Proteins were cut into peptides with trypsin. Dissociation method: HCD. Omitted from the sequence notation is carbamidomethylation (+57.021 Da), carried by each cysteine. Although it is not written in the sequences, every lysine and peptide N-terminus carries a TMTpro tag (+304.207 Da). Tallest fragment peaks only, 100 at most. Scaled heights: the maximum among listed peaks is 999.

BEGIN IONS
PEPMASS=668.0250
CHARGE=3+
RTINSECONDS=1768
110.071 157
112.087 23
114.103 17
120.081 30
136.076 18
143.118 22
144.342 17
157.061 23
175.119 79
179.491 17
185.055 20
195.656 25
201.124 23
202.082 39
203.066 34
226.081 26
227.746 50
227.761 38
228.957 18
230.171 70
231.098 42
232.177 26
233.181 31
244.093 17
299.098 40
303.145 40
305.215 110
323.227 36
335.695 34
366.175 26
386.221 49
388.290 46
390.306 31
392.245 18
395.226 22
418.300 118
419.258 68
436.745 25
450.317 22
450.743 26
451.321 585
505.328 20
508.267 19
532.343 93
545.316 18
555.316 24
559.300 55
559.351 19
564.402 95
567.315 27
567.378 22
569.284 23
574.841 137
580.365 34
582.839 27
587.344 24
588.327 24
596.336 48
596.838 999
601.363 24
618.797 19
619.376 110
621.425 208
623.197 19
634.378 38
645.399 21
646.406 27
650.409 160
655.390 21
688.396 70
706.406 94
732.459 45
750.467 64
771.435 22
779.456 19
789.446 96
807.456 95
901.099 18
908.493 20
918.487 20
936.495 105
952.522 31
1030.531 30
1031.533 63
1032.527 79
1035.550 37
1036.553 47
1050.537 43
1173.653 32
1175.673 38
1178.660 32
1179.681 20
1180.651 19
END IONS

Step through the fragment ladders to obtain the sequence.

Precursor (3+) at m/z 668.0250: neutral mass 2001.053 Da.

We read the y series from the C-terminus, starting from water plus a proton (19.018):
y1 451.321: +432.303 = K(+304.21)
y2 564.402: +113.081 = L/I
y3 621.425: +57.023 = G
y4 750.467: +129.042 = E
y6 952.522: +202.055 = perhaps D + S (order unknown)
Last y ion to MH+: 1049.54 = an open gap

b fragments, read from the N-terminus, starting with one proton (1.007):
b1 418.300: +417.293 = L/I with the terminal +304.21
b2 532.343: +114.043 = N
b3 619.376: +87.033 = S
b4 706.406: +87.030 = S
b5 807.456: +101.050 = T
b6 936.495: +129.039 = E
b7 1050.537: +114.042 = N

Reading, N- to C-terminus: LNSSTEN<gap 202.055>EGLK (unresolved stretches are given as masses). I and L are not distinguished.

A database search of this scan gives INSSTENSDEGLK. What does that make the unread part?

SD accounts for the 202.055 gap (calc. 202.059).
Calculated mass 2001.051 Da; observed 2001.053 Da.

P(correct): 0.99
What each peak is: 451.321 (y(1)), 564.402 (y(2)), 621.425 (y(3)), 750.467 (y(4)), 952.522 (y(6)), 418.300 (b(1)), 532.343 (b(2)), 619.376 (b(3)), 706.406 (b(4)), 807.456 (b(5)), 936.495 (b(6)), 1050.537 (b(7)), 732.459 (y(4)-H2O), 601.363 (b(3)-H2O), 688.396 (b(4)-H2O), 789.446 (b(5)-H2O), 918.487 (b(6)-H2O), 1032.527 (b(7)-H2O), 390.306 (a(1)), 779.456 (a(5)), 305.215 (whole tag)